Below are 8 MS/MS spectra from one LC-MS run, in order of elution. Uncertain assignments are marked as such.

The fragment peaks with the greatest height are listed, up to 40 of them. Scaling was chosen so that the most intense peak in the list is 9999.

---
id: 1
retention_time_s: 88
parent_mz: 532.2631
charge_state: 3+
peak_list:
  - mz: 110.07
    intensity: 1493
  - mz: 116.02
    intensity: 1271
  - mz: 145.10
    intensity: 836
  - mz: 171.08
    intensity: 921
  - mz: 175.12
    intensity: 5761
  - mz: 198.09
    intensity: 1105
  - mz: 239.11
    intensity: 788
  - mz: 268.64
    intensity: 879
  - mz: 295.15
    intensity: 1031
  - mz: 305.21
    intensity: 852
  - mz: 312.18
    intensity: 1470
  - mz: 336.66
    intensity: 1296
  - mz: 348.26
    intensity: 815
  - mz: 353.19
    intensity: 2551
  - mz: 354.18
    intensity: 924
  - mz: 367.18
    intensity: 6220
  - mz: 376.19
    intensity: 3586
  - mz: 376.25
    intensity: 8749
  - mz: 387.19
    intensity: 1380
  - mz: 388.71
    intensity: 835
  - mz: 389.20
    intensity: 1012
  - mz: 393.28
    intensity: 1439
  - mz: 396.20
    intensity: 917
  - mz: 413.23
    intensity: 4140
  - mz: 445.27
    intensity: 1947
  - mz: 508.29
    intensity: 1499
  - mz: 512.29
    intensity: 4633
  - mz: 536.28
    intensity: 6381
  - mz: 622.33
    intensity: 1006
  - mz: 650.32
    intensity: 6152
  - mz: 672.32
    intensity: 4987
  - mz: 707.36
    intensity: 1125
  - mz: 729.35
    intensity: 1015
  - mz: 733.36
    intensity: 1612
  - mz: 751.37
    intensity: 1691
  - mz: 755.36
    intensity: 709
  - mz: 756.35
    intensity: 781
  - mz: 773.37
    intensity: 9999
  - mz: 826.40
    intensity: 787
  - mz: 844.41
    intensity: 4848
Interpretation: [TMTpro]-AC[Carbamidomethyl]NTATC[Carbamidomethyl]VTHR
Est. probability: 0.99
Competing matches: none in contention
Ions assigned:
* 110.07 = H immonium
* 175.12 = y_1
* 239.11 = internal TH
* 295.15 = y_2-NH3
* 305.21 = whole tag
* 312.18 = y_2
* 336.66 = y_5²⁺
* 348.26 = a_1
* 376.25 = b_1
* 387.19 = y_6²⁺
* 396.20 = y_3-NH3
* 413.23 = y_3
* 508.29 = a_2
* 512.29 = y_4
* 536.28 = b_2
* 622.33 = a_3
* 650.32 = b_3
* 672.32 = y_5
* 733.36 = b_4-H2O
* 751.37 = b_4
* 755.36 = y_6-H2O
* 756.35 = y_6-NH3
* 773.37 = y_6
* 826.40 = y_7-H2O
* 844.41 = y_7

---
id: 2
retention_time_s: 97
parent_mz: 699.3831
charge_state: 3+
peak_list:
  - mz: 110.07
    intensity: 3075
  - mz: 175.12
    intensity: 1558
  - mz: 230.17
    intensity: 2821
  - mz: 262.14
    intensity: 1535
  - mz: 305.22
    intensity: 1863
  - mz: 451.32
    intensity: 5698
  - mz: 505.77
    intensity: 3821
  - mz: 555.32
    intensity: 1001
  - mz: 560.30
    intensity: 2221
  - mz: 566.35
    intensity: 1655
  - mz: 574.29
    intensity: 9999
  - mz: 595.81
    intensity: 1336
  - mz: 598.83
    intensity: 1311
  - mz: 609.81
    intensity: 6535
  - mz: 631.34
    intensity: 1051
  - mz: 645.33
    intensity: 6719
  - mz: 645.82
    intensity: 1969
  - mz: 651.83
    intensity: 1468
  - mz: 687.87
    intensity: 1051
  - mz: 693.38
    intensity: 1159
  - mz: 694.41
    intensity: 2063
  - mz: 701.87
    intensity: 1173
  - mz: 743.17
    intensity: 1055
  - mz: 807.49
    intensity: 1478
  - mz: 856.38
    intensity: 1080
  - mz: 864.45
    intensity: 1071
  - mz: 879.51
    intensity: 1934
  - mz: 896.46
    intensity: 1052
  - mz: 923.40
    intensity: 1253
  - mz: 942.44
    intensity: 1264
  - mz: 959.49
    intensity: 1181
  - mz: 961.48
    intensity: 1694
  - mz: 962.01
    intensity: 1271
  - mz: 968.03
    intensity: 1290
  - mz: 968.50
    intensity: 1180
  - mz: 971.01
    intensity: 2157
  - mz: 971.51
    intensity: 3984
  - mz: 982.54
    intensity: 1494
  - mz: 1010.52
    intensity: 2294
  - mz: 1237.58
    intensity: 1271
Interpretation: [TMTpro]-RYEQEHAAIQDK[TMTpro]
Est. probability: 0.99
Competing matches: none in contention
Ions assigned:
* 110.07 = H immonium
* 451.32 = y_1
* 505.77 = b_5²⁺
* 566.35 = y_2
* 574.29 = b_6²⁺
* 609.81 = b_7²⁺
* 645.33 = b_8²⁺
* 693.38 = p-H2O³⁺
* 694.41 = y_3
* 701.87 = b_9²⁺
* 807.49 = y_4
* 864.45 = b_4-NH3
* 1010.52 = b_5

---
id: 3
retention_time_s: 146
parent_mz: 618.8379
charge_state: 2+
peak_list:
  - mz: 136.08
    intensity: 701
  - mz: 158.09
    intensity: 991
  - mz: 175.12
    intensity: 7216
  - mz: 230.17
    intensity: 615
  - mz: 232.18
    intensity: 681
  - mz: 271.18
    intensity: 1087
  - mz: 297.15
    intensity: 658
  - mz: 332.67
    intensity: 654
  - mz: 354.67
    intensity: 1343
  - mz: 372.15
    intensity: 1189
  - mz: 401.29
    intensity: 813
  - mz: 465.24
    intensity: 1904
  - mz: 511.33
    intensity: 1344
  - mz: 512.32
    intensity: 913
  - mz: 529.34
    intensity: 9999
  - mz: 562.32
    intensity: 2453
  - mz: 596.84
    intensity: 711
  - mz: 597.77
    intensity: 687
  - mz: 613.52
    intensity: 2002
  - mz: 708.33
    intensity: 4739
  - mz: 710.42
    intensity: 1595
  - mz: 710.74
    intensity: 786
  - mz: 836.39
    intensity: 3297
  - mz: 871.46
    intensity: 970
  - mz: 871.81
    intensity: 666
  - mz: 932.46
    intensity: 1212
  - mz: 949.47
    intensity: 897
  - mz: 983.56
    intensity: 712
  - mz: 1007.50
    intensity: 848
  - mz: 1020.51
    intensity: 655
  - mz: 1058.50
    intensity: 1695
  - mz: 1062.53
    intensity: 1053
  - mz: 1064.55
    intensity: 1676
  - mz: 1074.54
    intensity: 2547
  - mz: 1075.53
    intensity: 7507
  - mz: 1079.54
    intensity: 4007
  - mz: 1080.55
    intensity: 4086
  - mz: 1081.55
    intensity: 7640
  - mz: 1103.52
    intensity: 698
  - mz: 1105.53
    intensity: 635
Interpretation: [TMTpro]-C[Carbamidomethyl]QDQLLR
Est. probability: 0.99
Competing matches: none in contention
Ions assigned:
* 158.09 = y_1-NH3
* 175.12 = y_1
* 271.18 = y_2-NH3
* 372.15 = internal QDQ
* 401.29 = y_3
* 465.24 = b_1
* 511.33 = y_4-H2O
* 512.32 = y_4-NH3
* 529.34 = y_4
* 708.33 = b_3
* 836.39 = b_4
* 949.47 = b_5

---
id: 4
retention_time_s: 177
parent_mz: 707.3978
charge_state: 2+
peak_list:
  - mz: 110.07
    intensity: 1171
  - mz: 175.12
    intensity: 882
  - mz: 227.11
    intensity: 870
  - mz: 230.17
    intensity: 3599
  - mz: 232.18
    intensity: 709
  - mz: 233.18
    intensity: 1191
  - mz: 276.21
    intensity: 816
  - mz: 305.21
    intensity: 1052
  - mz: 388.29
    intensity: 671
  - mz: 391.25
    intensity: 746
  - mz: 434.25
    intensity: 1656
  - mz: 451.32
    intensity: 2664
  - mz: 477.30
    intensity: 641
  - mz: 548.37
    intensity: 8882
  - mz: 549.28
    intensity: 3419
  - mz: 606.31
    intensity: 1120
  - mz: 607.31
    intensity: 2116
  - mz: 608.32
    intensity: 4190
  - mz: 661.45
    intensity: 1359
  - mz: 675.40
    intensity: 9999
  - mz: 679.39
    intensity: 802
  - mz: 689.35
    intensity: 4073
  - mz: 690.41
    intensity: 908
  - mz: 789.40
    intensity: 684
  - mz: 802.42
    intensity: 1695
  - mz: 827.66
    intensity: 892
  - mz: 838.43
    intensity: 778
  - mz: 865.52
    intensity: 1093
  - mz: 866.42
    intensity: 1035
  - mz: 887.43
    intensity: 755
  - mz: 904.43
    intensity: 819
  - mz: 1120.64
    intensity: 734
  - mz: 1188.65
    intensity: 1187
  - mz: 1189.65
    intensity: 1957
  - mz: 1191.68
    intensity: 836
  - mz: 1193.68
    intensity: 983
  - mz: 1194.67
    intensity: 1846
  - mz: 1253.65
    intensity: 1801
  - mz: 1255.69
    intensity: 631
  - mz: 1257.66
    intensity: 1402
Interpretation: [TMTpro]-EDGM[Oxidation]LPK[TMTpro]
Est. probability: 0.99
Competing matches: none in contention
Ions assigned:
* 305.21 = whole tag
* 434.25 = b_1
* 451.32 = y_1
* 548.37 = y_2
* 549.28 = b_2
* 606.31 = b_3
* 661.45 = y_3
* 675.40 = p-CH4SO²⁺
* 802.42 = b_5-CH4SO
* 838.43 = a_5
* 865.52 = y_5
* 866.42 = b_5

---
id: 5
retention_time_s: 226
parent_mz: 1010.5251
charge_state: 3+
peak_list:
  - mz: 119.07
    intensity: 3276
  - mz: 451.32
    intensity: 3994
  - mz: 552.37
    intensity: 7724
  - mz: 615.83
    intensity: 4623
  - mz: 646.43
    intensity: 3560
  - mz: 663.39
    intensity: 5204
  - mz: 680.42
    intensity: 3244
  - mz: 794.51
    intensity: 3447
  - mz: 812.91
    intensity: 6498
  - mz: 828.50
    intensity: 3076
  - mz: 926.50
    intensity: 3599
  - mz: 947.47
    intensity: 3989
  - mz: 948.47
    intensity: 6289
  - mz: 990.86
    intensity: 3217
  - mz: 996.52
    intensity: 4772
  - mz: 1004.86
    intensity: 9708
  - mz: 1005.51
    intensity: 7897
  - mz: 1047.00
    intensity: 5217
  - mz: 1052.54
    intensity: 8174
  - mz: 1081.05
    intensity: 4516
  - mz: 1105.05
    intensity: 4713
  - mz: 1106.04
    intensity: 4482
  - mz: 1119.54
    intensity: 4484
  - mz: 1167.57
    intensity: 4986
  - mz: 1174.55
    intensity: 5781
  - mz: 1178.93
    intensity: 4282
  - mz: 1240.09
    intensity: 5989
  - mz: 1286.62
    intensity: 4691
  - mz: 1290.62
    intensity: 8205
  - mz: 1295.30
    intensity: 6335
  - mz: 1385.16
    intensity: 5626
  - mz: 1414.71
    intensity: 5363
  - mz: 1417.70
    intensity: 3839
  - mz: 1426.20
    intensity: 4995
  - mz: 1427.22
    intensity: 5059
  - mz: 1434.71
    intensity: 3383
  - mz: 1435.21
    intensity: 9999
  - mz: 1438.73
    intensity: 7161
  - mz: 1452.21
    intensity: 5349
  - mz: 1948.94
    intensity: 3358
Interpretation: [TMTpro]-QLQHDREEFYNQSQELQTK[TMTpro]
Est. probability: 0.60
Competing matches: something unlisted (0.40)
Ions assigned:
* 451.32 = y_1
* 552.37 = y_2
* 646.43 = a_3
* 663.39 = y_3-NH3
* 680.42 = y_3
* 926.50 = b_5
* 1004.86 = p-NH3³⁺
* 1052.54 = y_14²⁺
* 1290.62 = y_18-NH3²⁺

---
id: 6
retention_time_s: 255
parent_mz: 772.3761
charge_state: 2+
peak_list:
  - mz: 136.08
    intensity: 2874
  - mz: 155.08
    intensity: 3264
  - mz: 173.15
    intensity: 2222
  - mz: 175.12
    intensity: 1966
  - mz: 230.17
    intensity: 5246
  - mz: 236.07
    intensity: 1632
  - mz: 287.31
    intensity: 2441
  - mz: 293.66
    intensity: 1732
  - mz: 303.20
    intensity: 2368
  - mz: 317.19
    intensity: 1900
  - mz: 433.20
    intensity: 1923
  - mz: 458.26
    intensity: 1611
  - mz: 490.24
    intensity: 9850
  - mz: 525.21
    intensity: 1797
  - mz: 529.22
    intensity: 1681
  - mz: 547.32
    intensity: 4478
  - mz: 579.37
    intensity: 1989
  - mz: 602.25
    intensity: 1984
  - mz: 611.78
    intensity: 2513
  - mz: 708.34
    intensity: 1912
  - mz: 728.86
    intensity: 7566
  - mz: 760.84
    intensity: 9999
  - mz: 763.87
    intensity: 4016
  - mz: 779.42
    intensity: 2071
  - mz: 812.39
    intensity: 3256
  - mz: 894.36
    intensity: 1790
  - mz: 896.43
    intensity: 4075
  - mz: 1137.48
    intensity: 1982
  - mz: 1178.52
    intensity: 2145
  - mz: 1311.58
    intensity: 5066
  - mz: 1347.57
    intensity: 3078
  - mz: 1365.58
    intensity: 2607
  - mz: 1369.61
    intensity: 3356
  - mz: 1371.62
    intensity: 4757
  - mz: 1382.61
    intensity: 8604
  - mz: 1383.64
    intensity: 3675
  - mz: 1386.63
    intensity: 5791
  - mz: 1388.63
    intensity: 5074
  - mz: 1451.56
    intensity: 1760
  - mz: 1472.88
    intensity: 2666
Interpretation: [TMTpro]-FAC[Carbamidomethyl]ELEGNSGR
Est. probability: 0.90
Competing matches: none in contention
Ions assigned:
* 175.12 = y_1
* 490.24 = y_5
* 602.25 = y_6-NH3
* 763.87 = p-NH3²⁺
* 812.39 = b_4

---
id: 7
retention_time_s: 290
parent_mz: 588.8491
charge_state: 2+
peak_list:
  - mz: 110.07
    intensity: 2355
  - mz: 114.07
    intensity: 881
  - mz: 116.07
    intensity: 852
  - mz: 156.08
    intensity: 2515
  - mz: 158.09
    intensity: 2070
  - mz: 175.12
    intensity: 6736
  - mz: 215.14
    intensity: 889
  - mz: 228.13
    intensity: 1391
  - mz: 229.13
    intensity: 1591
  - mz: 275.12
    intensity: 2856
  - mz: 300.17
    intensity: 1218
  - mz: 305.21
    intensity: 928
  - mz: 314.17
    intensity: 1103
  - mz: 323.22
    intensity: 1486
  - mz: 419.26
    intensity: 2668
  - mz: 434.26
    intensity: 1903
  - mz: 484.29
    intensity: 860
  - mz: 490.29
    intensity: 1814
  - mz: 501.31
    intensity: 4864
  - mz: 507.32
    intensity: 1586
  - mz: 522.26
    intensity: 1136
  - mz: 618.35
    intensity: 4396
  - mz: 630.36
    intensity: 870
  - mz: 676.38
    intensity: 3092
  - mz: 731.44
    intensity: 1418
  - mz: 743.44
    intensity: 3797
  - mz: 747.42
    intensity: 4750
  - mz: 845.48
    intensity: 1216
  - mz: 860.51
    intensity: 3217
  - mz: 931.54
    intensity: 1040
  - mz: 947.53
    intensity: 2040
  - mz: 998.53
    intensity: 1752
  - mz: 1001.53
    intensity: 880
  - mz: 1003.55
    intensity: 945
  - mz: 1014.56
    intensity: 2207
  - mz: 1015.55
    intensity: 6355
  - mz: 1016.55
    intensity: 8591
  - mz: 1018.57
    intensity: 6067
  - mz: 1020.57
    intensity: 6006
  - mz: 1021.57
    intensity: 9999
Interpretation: [TMTpro]-ELEALAAR
Est. probability: 0.99
Competing matches: none in contention
Ions assigned:
* 158.09 = y_1-NH3
* 175.12 = y_1
* 229.13 = y_2-NH3
* 300.17 = y_3-NH3
* 305.21 = whole tag
* 314.17 = internal LEA
* 434.26 = b_1
* 484.29 = y_5-NH3
* 501.31 = y_5
* 676.38 = b_3
* 743.44 = y_7
* 747.42 = b_4
* 860.51 = b_5
* 931.54 = b_6

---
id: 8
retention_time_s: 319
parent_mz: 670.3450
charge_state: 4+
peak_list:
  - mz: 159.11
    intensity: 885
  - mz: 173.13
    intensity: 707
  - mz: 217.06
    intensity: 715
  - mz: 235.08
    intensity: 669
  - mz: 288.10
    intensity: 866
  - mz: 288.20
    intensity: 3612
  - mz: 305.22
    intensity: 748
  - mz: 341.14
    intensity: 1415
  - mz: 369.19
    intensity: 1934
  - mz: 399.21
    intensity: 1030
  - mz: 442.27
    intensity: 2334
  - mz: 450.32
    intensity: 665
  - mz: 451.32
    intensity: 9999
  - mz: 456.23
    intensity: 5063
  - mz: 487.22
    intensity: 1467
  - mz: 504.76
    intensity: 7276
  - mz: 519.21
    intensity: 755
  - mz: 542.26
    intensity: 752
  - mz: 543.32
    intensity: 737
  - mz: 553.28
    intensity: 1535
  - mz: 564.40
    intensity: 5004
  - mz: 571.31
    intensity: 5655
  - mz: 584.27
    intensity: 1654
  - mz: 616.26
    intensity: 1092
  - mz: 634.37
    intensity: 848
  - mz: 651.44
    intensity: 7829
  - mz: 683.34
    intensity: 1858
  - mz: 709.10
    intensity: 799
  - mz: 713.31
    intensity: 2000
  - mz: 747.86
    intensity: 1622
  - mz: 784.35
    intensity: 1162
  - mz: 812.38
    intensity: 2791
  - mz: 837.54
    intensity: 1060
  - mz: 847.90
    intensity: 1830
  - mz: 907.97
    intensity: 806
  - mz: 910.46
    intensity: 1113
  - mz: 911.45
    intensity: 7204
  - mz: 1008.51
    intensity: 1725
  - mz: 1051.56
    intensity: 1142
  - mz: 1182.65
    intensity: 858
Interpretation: [TMTpro]-HEPENPPPYEEAM[Oxidation]SVSLK[TMTpro]
Est. probability: 0.99
Competing matches: none in contention
Ions assigned:
* 217.06 = internal M[Oxidation]S-H2O
* 235.08 = internal M[Oxidation]S
* 305.22 = whole tag
* 341.14 = internal PEN
* 399.21 = b_4²⁺
* 442.27 = b_1
* 451.32 = y_1
* 456.23 = b_5²⁺
* 487.22 = internal PPYE
* 504.76 = b_6²⁺
* 519.21 = internal PYEE
* 543.32 = a_2
* 553.28 = b_7²⁺
* 564.40 = y_2
* 571.31 = b_2
* 584.27 = internal PPPYE
* 616.26 = internal PPYEE
* 651.44 = y_3
* 683.34 = b_9²⁺
* 713.31 = internal PPPYEE
* 747.86 = b_10²⁺
* 812.38 = b_11²⁺
* 837.54 = y_5
* 847.90 = b_12²⁺
* 911.45 = b_5
* 1008.51 = b_6

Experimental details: Species: Homo sapiens. Conditions of this sample: run type: fraction series; material: spinal cord tissue; extract: high-pH reversed-phase peptide fraction; fraction: 60. The enzyme used for digestion was trypsin. Run on Orbitrap Astral, fragmented with HCD.